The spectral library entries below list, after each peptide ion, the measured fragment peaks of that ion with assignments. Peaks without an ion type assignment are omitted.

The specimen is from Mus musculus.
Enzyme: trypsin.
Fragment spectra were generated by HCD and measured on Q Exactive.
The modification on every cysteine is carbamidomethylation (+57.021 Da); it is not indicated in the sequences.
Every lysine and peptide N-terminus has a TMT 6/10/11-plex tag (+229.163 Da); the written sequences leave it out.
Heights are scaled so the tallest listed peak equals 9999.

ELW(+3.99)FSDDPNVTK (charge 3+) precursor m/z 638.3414
102.055  386 "immonium E"
120.081  4343 "immonium F"
184.108  497 "internal-PN-28"
185.092  309 "internal-DP-28"
203.066  436 "internal-SD"
212.103  4296 "internal-PN"
213.087  466 "internal-DP"
217.097  253 "internal-FS-18"
230.170  6865 "tag ion"
235.108  379 "internal-FS"
311.171  648 "internal-PNV"
331.218  721 "a1"
359.213  3078 "b1"
359.249  245 "y1-17"
376.276  8144 "y1"
385.734  324 "y5-17^2+"
394.247  484 "y5^2+"
444.302  527 "a2"
459.312  165 "y2-18"
472.297  1866 "b2"
477.324  9999 "y2"
576.392  2527 "y3"
662.372  1855 "b3"
673.408  621 "y4-17"
690.433  1102 "y4"
770.461  399 "y5-17"
781.444  262 "a4"
787.485  461 "y5"
809.439  417 "b4"
1011.501  610 "b6"
1108.509  282 "b7-18"
1126.528  408 "b7"
1127.529  516 "b7 isotope"
Est. probability: 90%

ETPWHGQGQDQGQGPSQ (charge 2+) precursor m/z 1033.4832
101.071  983 "immonium Q"
110.072  3855 "immonium H"
147.077  5688 "y1"
155.082  2793 "internal-GP"
157.097  1105 "internal-PS-28"
167.082  562 "internal-PS-18"
185.092  965 "internal-PS"
186.088  2112 "internal-GQ"
216.098  1761 "y2-18"
217.082  1033 "y2-17"
230.170  5053 "tag ion"
234.109  4277 "y2"
242.114  2358 "internal-GPS"
244.094  1534 "internal-QD"
301.115  712 "internal-GQD"
313.151  956 "y3-18"
331.162  4357 "y3"
331.218  2776 "a1"
359.213  8319 "b1"
370.174  918 "y4-18"
388.183  5615 "y4"
429.175  936 "internal-QGQD"
432.267  1961 "a2"
442.252  597 "b2-18"
460.261  9999 "b2"
539.302  617 "b3-18"
561.781  563 "b8^2+"
625.810  740 "b9^2+"
626.311  936 "b9^2+ isotope"
674.316  695 "b10-18^2+"
683.323  4472 "b10^2+"
715.399  4470 "a4"
743.392  7665 "b4"
852.455  3059 "a5"
880.455  4274 "b5"
937.470  1822 "b6"
1065.533  1023 "b7"
Est. probability: 99%

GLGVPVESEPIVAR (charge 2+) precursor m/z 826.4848
102.056  445 "immonium E"
158.093  709 "y1-17"
169.134  583 "internal-VP-28"
171.113  163 "internal-LG"
175.119  2282 "y1"
183.150  1238 "internal-PI-28"
197.129  363 "internal-VP"
211.144  985 "internal-PI"
227.103  475 "internal-EP"
229.130  165 "y2-17"
230.171  9999 "tag ion"
259.197  643 "a1"
287.192  2507 "b1"
310.213  444 "internal-PIV"
326.171  427 "internal-PVE"
328.199  316 "y3-17"
372.282  1517 "a2"
400.276  1926 "b2"
429.303  657 "a3"
457.298  6757 "b3"
528.372  3491 "a4"
538.335  320 "y5-17"
542.247  322 "internal-PVESE"
555.363  3513 "y5"
556.366  5000 "b4"
639.299  159 "internal-PVESEP"
752.488  436 "b6"
771.438  1041 "y7"
881.531  496 "b7"
900.478  366 "y8"
968.561  339 "b8"
1079.590  479 "b9-18"
1096.602  2910 "y10"
1097.605  3254 "b9"
1195.668  272 "y11"
1252.691  451 "y12"
Est. probability: 99%

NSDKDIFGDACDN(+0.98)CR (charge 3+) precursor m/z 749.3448
112.087  405 "immonium R-17"
120.081  459 "immonium F"
133.043  1007 "immonium C(cam)"
157.108  313 "y1-18"
158.093  348 "y1-17"
175.119  2466 "y1"
230.170  5073 "tag ion"
276.065  309 "internal-CD"
318.124  348 "y2-17"
335.150  9999 "y2"
344.213  1531 "b1"
450.178  3625 "y3"
452.268  309 "b4^2+"
509.783  8412 "b5^2+"
546.273  3374 "b3"
566.326  1128 "b6^2+"
639.859  337 "b7^2+"
640.357  386 "b7^2+ isotope"
725.883  2754 "b9^2+"
796.270  1465 "y6"
898.932  355 "b12^2+"
899.431  474 "b12^2+ isotope"
956.442  436 "b13^2+"
968.322  547 "y8"
1115.387  477 "y9"
Est. probability: 99%